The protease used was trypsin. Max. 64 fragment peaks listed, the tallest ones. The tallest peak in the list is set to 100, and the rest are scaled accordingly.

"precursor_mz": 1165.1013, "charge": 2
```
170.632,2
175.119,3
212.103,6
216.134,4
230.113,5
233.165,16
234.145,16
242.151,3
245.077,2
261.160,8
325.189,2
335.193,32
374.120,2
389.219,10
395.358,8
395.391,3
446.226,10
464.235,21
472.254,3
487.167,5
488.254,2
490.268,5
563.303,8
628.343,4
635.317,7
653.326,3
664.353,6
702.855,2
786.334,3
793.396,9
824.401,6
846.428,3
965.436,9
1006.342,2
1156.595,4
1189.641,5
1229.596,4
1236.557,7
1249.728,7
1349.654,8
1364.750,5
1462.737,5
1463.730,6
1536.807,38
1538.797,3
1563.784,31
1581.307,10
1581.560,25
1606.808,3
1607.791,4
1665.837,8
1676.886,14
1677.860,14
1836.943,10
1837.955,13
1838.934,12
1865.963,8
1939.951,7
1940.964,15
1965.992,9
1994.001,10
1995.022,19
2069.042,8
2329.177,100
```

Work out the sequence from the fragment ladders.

For the precursor at m/z 1165.1013 in charge state 2+, the neutral mass is 2328.188 Da.

y series, reading in from the C-terminus, initial value water plus a proton (19.018):
y2 234.145: +215.127 = possibly K + S (order not shown)
y3 335.193: +101.048 = T
y4 464.235: +129.042 = E
y5 563.303: +99.068 = V
y6 664.353: +101.050 = T
y7 793.396: +129.043 = E
y9 965.436: +172.040 = possibly D + G (order not shown)
y11 1236.557: +271.121 = possibly D + R (order not shown)
y12 1349.654: +113.097 = L/I
y13 1462.737: +113.083 = L/I
y14 1563.784: +101.047 = T
y15 1676.886: +113.102 = L/I
y? 2069.042: +392.156 = a stretch of undetermined residues
From the last y ion to the whole peptide (MH+): 260.15 = possibly F + L/I (order not shown)

b series, N-terminal residue first, counted from a proton (1.007):
b2 261.160: +260.153 = possibly F + L/I (order not shown)
b3 389.219: +128.059 = Q
b4 490.268: +101.049 = T
b5 653.326: +163.058 = Y
b? 1249.728: +596.402 = a stretch of undetermined residues
b? 1364.750: +115.022 = D
b? 1536.807: +172.057 = possibly D + G (order not shown)
b? 1665.837: +129.030 = E
b? 1865.963: +200.126 = possibly L/I + S, or T + V (order not shown)
b? 1995.022: +129.059 = E
Final b -> MH+ less water: 316.16 = a stretch of undetermined residues

Between the cleavages of b 1249.728 and y 1236.557, by the precursor mass: 156.08 = R

These singly charged ions give only part of the sequence: [gap 260.153]QTYLTLLRD[gap 172.057]ETVET[gap 215.127]. L stands for leucine or isoleucine, which have the same mass.

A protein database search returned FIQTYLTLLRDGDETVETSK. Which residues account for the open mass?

260.153 = FI (calculated 260.152)
172.057 = GD (calculated 172.048)
215.127 = SK (calculated 215.127)
Peptide mass: 2328.185 Da (calculated).

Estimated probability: 99%
Assigned peaks: 212.103 is QT-H2O internal; 216.134 is y2-H2O+; 230.113 is QT internal; 233.165 is a2+; 234.145 is y2+; 242.151 is IQ internal; 245.077 is DE internal; 261.160 is b2+; 335.193 is y3+; 389.219 is b3+; 446.226 is y4-H2O+; 464.235 is y4+; 472.254 is b4-H2O+; 490.268 is b4+; 563.303 is y5+; 635.317 is b5-H2O+; 653.326 is b5+; 664.353 is y6+; 793.396 is y7+; 965.436 is y9+; 1156.595 is precursor-NH3++; 1236.557 is y11+; 1249.728 is b10+; 1349.654 is y12+; 1364.750 is b11+; 1462.737 is y13+; 1463.730 is y13+ iso1; 1536.807 is b13+; 1563.784 is y14+; 1665.837 is b14+; 1676.886 is y15+; 1865.963 is b16+; 1940.964 is y17+; 1995.022 is b17+; 2069.042 is y18+; 2329.177 is precursor+